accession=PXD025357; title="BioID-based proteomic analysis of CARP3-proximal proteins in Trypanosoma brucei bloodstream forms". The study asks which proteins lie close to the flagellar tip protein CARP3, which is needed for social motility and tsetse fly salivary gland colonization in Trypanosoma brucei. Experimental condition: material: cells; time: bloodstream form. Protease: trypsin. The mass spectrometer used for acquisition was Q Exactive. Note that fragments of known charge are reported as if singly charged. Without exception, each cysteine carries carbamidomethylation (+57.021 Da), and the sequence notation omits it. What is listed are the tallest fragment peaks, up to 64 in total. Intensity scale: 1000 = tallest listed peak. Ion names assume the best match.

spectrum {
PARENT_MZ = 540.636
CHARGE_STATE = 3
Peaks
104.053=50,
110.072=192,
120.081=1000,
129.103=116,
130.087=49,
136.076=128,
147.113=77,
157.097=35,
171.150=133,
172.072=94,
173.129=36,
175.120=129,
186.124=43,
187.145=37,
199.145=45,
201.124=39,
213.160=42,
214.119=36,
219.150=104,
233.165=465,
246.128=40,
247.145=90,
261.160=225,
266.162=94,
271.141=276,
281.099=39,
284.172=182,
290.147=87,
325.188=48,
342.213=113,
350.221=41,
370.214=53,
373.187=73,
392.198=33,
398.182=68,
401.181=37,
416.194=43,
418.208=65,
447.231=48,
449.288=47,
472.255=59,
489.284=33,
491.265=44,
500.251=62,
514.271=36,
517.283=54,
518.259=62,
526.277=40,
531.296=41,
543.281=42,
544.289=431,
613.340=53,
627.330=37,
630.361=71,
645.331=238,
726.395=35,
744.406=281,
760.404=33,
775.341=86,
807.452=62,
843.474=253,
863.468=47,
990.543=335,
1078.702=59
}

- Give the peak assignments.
  147.11 = y1+ | 284.17 = y2+ | 544.29 = y4+ | 645.33 = y5+ | 744.41 = y6+ | 843.47 = y7+ | 990.54 = y8+ | 261.16 = b2+ | 531.30 = b5+ | 630.36 = b6+ | 129.10 = y1-H2O+ | 130.09 = y1-NH3+ | 266.16 = y2-H2O+ | 526.28 = y4-H2O+ | 627.33 = y5-H2O+ | 726.40 = y6-H2O+ | 514.27 = b5-NH3+ | 613.34 = b6-NH3+ | 760.40 = b7-NH3+ | 233.17 = a2+ | 157.10 = int VG | 171.15 = int VV-CO | 172.07 = int GN | 173.13 = int VT-CO | 186.12 = int NV-CO | 199.15 = int VV | 201.12 = int VT | 214.12 = int NV | 219.15 = int FV-CO | 247.15 = int FV | 271.14 = int VGN | 398.18 = int PYH | 418.21 = int FVGN | 110.07 = imm(H) | 120.08 = imm(F) | 136.08 = imm(Y)

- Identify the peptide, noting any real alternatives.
  1. LFVGNVFVVTPYHK, very high, 99%

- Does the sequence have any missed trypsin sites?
  It has none.

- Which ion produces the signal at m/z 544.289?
  m/z 544.289 is labelled y4+, which refers to the last 4 residues (PYHK), charge 1+.

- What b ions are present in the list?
  b2, b5 and b6.